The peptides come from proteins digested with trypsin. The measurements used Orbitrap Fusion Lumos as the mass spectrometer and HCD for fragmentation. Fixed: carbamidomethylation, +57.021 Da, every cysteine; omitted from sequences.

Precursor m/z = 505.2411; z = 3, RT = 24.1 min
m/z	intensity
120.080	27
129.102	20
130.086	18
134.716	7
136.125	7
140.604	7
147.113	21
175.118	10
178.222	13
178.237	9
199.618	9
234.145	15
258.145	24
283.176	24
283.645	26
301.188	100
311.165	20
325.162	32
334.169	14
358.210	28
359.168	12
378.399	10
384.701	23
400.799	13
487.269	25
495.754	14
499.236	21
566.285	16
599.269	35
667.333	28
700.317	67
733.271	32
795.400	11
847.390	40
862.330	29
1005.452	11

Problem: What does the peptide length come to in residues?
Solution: It has 13 residues.

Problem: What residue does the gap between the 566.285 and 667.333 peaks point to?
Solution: The gap is 101.048, which matches threonine (T), residue mass 101.048.

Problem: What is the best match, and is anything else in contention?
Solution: RHSQGTFTSDYSK
Estimated probability: 99%
Other contenders: none close

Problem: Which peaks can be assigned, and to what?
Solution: {"y6": 700.317, "y7": 847.390, "y5": 599.269, "b6-H2O++": 325.162, "b6": 667.333, "imm(F)": 120.080, "b5++": 283.645, "y1": 147.113, "parent-H2O+++": 499.236, "y1-H2O": 129.102, "y1-NH3": 130.086, "b5": 566.285, "y2": 234.145, "b6++": 334.169, "y9": 1005.452}